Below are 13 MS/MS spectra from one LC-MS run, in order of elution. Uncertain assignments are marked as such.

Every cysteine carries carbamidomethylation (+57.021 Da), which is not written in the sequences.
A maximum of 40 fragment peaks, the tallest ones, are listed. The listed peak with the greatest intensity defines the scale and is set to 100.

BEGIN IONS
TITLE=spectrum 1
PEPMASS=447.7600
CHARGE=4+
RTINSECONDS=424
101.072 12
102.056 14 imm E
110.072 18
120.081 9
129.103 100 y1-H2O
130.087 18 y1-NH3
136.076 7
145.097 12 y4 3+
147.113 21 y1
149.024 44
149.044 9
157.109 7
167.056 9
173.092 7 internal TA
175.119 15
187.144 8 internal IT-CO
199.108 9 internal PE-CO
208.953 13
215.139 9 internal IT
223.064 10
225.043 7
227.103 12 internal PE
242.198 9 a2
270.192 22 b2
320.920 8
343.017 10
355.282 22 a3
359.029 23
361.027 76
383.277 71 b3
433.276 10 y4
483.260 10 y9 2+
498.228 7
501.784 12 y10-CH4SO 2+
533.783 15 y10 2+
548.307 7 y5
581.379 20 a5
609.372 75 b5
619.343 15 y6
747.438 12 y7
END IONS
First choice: RIIPEITAM[Oxidation]KADASKK (confidence 0.90)

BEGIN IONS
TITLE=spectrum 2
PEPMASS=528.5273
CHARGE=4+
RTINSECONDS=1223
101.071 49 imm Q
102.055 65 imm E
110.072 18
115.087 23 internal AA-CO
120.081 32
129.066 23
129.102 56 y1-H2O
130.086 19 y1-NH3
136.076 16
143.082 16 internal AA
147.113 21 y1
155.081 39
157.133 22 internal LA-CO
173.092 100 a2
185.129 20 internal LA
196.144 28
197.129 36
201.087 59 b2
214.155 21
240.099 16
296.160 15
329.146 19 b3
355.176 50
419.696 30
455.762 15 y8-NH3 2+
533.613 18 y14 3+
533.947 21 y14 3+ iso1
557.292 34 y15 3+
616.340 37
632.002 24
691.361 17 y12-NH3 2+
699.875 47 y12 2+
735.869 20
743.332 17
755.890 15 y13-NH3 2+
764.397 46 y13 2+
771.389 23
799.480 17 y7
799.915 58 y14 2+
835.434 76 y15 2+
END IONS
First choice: AEQLAAEAERDQPLRAQSK (confidence 0.90)

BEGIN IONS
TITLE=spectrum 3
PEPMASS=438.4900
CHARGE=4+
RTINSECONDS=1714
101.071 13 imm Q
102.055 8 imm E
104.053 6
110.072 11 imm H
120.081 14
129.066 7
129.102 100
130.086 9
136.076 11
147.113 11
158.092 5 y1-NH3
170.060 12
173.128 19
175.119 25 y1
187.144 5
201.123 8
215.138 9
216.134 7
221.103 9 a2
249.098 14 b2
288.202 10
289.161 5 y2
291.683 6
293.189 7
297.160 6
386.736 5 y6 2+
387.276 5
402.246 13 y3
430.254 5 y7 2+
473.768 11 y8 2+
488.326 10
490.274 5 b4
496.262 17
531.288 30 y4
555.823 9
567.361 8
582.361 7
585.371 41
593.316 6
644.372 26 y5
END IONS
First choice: [Gln->pyro-Glu]-QHKLDTVSSKIELNR (confidence 0.99)

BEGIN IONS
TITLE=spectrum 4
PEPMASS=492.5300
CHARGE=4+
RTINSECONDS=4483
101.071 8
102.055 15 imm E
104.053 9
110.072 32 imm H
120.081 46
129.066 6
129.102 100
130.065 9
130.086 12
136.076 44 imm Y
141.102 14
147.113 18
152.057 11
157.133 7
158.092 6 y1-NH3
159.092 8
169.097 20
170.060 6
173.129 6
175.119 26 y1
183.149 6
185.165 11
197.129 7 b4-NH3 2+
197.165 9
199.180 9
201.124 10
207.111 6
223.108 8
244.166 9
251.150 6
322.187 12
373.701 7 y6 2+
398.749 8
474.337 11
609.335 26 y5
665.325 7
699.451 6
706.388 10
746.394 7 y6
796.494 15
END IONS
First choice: KIPAVGGKELDLHGLYTR (confidence 0.60)

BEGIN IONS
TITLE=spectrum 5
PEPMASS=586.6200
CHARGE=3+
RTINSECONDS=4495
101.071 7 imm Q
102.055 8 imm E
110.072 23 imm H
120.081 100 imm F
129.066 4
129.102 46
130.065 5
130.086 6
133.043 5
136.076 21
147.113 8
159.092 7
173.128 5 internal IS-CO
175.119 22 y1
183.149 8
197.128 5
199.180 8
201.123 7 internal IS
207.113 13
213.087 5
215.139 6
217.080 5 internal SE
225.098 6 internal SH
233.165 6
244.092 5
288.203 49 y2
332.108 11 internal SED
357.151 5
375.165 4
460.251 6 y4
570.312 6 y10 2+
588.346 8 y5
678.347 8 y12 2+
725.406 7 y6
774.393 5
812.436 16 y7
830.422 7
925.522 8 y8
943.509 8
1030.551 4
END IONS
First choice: [Gln->pyro-Glu]-QGSFSEDVISHKGDLR (confidence 0.99)

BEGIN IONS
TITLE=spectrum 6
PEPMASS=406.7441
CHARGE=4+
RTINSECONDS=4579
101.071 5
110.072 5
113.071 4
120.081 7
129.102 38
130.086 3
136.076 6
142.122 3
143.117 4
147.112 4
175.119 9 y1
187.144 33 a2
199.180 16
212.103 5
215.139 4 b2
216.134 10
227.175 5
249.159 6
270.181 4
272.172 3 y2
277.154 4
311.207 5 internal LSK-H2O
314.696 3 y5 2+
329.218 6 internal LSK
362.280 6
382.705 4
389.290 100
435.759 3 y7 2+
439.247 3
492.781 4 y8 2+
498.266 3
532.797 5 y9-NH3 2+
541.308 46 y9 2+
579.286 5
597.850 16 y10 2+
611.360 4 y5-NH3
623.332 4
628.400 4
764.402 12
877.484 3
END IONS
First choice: TLSKLPNLESLRPR (confidence 0.99)

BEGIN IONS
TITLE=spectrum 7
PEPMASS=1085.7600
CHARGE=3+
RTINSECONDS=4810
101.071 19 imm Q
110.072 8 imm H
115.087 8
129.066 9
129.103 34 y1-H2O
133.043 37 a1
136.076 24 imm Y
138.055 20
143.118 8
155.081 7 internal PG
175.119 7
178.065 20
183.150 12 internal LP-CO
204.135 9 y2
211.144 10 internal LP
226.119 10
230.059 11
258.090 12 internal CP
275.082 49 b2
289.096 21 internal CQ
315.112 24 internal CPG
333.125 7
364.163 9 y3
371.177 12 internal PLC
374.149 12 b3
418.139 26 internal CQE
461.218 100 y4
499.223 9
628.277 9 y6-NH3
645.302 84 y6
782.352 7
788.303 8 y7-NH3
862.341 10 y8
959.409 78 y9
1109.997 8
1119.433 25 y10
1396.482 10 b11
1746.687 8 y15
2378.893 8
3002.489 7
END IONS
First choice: CNVCECHSGYQ[Deamidated]LPLCQECPGCPSPCGK (confidence 0.65); CNVCECHSGYQLPLCQECPGCPSPCGK selected as M+1 (confidence 0.20)

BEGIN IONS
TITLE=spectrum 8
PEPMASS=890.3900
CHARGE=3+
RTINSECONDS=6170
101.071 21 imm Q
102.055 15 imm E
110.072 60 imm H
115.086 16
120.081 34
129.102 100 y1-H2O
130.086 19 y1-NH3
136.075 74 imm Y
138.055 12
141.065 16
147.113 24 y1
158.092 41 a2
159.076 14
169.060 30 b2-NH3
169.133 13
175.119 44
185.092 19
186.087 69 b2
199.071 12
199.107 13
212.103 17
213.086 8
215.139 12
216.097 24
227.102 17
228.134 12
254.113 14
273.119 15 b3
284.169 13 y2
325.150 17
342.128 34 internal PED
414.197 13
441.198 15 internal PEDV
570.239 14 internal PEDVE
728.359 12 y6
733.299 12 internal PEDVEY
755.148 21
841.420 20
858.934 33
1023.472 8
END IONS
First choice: NASPEDVEYYNCQQELTDDLHK selected as M+1 (confidence 0.60)

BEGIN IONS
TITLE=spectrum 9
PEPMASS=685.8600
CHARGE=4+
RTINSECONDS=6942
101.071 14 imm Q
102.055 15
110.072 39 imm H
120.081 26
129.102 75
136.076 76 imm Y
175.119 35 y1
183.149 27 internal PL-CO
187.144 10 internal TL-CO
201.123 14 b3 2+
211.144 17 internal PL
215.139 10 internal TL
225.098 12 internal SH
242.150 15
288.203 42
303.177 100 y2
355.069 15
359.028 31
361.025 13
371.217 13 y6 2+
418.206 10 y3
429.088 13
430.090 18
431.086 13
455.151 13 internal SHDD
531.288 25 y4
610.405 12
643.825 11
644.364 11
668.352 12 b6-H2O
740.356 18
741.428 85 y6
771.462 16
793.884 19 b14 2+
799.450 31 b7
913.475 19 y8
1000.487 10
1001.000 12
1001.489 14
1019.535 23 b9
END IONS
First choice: MLRSPTLYGISHDDLKGDPLLDQR (confidence 0.90)

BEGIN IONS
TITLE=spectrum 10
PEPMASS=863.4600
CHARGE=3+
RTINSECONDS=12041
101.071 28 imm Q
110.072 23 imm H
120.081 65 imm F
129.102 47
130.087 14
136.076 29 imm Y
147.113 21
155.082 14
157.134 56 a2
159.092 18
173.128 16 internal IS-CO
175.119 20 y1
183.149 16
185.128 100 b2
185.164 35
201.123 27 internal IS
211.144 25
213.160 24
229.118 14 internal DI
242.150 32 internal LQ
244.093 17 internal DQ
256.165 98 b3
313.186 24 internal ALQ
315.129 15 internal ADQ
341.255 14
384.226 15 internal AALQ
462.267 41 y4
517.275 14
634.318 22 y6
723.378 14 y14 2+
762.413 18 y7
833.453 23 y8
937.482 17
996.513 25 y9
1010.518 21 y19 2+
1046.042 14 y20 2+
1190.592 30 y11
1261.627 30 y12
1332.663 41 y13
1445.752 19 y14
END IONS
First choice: IAALQAFADQLIAAGHYAKGDISSR selected as M+1 (confidence 0.90)

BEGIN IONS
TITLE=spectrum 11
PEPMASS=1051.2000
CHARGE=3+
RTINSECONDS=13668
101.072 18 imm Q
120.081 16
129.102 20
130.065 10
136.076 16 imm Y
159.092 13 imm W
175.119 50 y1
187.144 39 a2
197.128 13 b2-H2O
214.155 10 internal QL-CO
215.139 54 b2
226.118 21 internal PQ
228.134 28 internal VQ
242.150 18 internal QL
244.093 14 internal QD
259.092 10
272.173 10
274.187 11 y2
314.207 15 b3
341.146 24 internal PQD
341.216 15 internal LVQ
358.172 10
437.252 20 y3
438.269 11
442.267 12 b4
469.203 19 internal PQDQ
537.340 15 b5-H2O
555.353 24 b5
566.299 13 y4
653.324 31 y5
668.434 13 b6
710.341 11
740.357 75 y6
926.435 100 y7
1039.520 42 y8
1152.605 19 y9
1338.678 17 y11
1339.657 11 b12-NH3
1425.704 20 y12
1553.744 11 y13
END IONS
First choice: TLVQLLTCSPQDQLQSGELLWSSEYVR selected as M+1 (confidence 0.90)

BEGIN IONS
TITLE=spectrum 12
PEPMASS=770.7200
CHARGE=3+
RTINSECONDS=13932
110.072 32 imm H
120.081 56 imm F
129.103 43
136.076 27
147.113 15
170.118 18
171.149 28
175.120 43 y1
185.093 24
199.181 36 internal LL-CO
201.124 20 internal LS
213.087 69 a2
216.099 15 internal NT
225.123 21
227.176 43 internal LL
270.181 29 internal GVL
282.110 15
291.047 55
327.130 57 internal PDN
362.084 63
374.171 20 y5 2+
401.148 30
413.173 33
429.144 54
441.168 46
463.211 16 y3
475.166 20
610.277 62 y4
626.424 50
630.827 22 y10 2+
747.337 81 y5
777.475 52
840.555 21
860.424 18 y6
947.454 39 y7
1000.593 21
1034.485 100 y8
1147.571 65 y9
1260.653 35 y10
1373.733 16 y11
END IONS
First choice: [Gln->pyro-Glu]-QEPDNTGVLLLLSSIHFQCR (confidence 0.99)

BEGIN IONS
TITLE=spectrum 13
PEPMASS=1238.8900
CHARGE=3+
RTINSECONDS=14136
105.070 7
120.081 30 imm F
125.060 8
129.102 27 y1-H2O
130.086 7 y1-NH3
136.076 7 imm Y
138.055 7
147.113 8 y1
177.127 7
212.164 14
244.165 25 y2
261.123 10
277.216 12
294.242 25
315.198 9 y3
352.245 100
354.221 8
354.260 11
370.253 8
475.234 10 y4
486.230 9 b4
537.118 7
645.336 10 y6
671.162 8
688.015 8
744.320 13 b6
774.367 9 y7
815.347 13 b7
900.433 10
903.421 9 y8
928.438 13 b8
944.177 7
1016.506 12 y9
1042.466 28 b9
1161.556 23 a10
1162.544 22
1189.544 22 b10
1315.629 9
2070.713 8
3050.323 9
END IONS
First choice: DRVDEEALNFPYEDDFDNDVDALLEEGLCAPK selected as M+1 (confidence 0.90)

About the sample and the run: The sample comes from Homo sapiens. Experimental condition: material: peripheral blood mononuclear cells; treatment: inflammatory stimulation plus dexamethasone; extract: nuclear proteins; method: Q Exactive LC-MS/MS. Enzyme used for proteolysis: trypsin. Fragmentation type: HCD.